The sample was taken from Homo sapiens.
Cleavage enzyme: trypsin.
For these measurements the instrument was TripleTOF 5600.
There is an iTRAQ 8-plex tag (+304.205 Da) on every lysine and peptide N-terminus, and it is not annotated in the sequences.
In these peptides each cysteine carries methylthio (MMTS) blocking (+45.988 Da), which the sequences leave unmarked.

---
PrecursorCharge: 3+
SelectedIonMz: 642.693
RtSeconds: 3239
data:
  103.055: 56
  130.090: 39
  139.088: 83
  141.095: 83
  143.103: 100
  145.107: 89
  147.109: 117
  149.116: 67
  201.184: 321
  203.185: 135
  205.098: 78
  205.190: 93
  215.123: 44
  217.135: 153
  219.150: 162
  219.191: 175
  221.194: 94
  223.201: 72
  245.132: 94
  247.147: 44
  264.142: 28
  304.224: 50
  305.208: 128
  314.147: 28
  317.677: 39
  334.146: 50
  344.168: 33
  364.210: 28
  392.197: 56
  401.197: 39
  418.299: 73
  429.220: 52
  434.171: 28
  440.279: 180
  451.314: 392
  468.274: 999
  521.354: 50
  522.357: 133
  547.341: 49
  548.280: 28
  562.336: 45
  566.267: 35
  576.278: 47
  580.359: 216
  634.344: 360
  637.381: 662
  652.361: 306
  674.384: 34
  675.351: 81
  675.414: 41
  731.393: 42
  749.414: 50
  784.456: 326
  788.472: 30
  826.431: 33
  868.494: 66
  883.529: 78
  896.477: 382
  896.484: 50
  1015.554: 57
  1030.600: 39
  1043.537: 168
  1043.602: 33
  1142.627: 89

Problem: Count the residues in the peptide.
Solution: It has 11 residues.

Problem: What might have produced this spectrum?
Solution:
1. YPSPFFVFGEK (confidence 99%)

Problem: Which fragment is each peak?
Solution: 451.314 y1 +K | 580.359 y2 +E | 637.381 y3 +G | 784.456 y4 +F | 883.529 y5 +V | 1030.600 y6 +F | 468.274 b1 +Y | 652.361 b3 +PS | 749.414 b4 +P | 896.484 b5 +F | 1043.537 b6 +F | 1142.627 b7 +V | 634.344 b3-H2O | 731.393 b4-H2O | 440.279 a1 | 1015.554 a6 | 205.098 FG internal | 392.197 PFF internal | 576.278 PSPFF internal | 675.351 PSPFFV internal

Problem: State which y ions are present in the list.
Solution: y1, y2, y3, y4, y5 and y6.